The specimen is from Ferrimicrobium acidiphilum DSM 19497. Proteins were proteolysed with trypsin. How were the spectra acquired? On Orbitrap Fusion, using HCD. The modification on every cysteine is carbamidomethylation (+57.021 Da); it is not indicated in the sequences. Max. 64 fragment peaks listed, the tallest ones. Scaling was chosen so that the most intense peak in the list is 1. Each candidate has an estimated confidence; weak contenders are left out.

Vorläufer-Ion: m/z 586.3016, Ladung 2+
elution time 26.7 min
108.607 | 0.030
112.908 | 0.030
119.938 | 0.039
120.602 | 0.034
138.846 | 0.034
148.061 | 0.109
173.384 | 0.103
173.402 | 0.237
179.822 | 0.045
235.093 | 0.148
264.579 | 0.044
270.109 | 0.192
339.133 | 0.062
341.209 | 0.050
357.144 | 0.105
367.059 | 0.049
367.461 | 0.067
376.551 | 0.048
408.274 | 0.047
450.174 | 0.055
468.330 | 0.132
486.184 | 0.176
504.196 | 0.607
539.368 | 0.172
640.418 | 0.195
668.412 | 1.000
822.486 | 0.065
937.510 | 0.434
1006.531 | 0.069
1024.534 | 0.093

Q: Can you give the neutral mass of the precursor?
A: Subtract 1.00728 from the m/z and multiply the result by 2: 1170.589 Da.

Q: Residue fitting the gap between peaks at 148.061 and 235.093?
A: Observed difference: 87.032. Matching residue: serine (S). Residue mass: 87.032.

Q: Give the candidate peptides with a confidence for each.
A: RVLVAEPGDSE
Confidence in the match: 0.99

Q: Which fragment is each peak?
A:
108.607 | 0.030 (?)
112.908 | 0.030 (?)
119.938 | 0.039 (?)
120.602 | 0.034 (?)
138.846 | 0.034 (?)
148.061 | 0.109 (y1)
173.384 | 0.103 (?)
173.402 | 0.237 (?)
179.822 | 0.045 (?)
235.093 | 0.148 (y2)
264.579 | 0.044 (?)
270.109 | 0.192 (int. PGD)
339.133 | 0.062 (?)
341.209 | 0.050 (?)
357.144 | 0.105 (int. PGDS)
367.059 | 0.049 (?)
367.461 | 0.067 (?)
376.551 | 0.048 (?)
408.274 | 0.047 (?)
450.174 | 0.055 (?)
468.330 | 0.132 (b4)
486.184 | 0.176 (y5-H2O)
504.196 | 0.607 (y5)
539.368 | 0.172 (b5)
640.418 | 0.195 (a6)
668.412 | 1.000 (b6)
822.486 | 0.065 (b8)
937.510 | 0.434 (b9)
1006.531 | 0.069 (b10-H2O)
1024.534 | 0.093 (b10)

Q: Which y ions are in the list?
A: y1, y2 and y5.

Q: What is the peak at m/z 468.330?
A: m/z 468.330 corresponds to b4, i.e. the first 4 residues (RVLV), charge 1+.

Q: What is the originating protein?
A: DNA-directed RNA polymerase subunit beta' (rpoC, A0A0D8FX28), residues 1145 to 1155.

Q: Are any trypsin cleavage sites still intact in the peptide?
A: Missed cleavages: 1; C-terminal to R1.